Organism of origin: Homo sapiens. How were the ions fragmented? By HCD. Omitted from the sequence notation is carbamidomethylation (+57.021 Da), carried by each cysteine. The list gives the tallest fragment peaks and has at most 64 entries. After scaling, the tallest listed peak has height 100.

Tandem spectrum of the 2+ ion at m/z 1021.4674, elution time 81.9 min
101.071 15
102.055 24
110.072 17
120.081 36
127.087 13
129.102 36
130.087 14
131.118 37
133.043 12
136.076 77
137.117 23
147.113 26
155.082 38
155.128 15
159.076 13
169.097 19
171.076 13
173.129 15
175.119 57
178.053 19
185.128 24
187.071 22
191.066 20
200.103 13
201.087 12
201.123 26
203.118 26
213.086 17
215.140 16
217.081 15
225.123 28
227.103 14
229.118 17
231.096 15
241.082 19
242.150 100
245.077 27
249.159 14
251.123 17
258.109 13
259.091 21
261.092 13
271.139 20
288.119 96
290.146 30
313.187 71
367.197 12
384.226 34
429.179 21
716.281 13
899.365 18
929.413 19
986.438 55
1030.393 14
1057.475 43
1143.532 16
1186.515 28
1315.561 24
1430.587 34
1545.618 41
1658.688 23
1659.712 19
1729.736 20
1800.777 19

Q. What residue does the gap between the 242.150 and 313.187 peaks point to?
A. Spacing 71.037 -> alanine (A), residue mass 71.037.

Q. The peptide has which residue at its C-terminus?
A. The residue is asparagine (N).

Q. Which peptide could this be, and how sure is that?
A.
* LQAALDDEEAGGRPAMEPGN[Deamidated] (confidence 99%)

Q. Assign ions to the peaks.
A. imm Q (101.071); imm E (102.055); int. PG-CO (127.087); int. PG (155.082); int. PA (169.097); int. AL (185.128); y2 (191.066); int. QA (200.103); int. EA (201.087); int. LD-CO (201.123); int. DE-CO (217.081); b2-NH3 (225.123); int. EP (227.103); int. LD (229.118); int. EE-CO (231.096); int. EE-H2O (241.082); b2 (242.150); int. DE (245.077); int. EAG (258.109); int. EE (259.091); int. ME (261.092); int. QAA (271.139); y3 (288.119); b3 (313.187); b4-NH3 (367.197); b4 (384.226); int. PAME (429.179); y9 (929.413); y10 (986.438); y11 (1057.475); y12 (1186.515); y13 (1315.561); y14 (1430.587); y15 (1545.618); y16 (1658.688); y17 (1729.736); y18 (1800.777)

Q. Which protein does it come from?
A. Heterogeneous nuclear ribonucleoprotein U (HNRNPU, Q00839), residues 38 to 57.